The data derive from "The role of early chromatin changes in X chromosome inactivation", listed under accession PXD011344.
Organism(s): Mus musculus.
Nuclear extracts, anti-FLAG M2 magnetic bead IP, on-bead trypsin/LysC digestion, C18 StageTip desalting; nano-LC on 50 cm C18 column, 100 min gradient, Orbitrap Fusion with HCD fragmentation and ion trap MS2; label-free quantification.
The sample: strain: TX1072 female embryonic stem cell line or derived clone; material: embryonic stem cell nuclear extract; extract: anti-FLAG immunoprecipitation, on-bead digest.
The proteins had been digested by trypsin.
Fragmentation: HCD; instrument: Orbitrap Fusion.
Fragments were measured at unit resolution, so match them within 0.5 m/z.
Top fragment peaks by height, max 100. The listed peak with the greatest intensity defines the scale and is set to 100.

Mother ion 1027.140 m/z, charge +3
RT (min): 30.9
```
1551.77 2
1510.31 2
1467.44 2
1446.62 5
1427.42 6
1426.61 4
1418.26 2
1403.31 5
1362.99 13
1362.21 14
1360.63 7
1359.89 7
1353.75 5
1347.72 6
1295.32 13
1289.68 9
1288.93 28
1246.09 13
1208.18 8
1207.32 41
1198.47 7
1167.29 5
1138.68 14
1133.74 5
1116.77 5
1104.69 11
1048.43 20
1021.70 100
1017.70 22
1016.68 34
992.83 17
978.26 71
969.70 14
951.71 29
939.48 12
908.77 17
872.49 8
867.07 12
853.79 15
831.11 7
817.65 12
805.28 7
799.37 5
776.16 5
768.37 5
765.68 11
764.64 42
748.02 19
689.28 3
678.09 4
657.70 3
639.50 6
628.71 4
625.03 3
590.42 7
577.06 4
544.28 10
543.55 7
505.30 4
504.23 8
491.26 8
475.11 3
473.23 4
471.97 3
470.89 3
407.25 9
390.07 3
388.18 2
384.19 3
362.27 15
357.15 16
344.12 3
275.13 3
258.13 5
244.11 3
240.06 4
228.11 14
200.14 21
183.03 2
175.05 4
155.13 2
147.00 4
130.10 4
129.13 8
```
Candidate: NLEFYHEDVRKSDVECENGPQVESQK [99%]
Modified residues: none
Backbone bonds with an ion: 14 of 25
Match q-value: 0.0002
Fragment matches: y1-18 at 129.13, y1 at 147.00, a2 at 200.14, b2 at 228.11, y2-17 at 258.13, y2 at 275.13, y3-18 at 344.12, b3 at 357.15, y3 at 362.27, y4-18 at 473.23, y4 at 491.26, b4 at 504.23, y5 at 590.42, b13^2+ at 817.65, b14^2+ at 867.07, y8 at 872.49, y23^3+ at 908.77, y24^3+ at 951.71, y18^2+ at 1016.68, b8 at 1048.43, b18^2+ at 1104.69, y20^2+ at 1138.68, y21^2+ at 1207.32, y22^2+ at 1288.93, b22^2+ at 1295.32, y12 at 1347.72, b23^2+ at 1359.89, y23^2+ at 1362.21, b24^2+ at 1403.31, y24^2+ at 1426.61, y13 at 1446.62